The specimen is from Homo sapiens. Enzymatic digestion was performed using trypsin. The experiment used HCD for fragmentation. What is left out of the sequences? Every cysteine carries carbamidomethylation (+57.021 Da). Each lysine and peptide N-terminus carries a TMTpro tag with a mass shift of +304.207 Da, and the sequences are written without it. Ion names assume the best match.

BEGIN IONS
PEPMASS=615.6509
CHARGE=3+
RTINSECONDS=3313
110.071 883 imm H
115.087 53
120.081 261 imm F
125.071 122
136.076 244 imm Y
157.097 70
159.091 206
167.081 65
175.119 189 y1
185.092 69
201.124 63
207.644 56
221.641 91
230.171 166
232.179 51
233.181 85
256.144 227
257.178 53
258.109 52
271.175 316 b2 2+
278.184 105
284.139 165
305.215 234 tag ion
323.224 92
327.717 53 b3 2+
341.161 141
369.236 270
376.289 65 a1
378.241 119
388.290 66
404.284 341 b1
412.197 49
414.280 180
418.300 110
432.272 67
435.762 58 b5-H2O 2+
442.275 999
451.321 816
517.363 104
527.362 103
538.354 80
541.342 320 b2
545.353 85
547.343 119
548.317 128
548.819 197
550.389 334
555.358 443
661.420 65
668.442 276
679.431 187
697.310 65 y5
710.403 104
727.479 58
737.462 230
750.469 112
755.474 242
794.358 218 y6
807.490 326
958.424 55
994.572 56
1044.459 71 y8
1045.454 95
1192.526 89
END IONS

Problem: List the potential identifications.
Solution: VHLFSYPCSQFR, 99%

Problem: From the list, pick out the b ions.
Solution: b1, b2 and b3.

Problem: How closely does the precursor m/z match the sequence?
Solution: The error is -3.0 ppm relative to the theoretical m/z of 615.6527.

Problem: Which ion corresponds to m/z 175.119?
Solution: The peak at m/z 175.119 is the ion y1, which here means the last residue (R), charge 1+.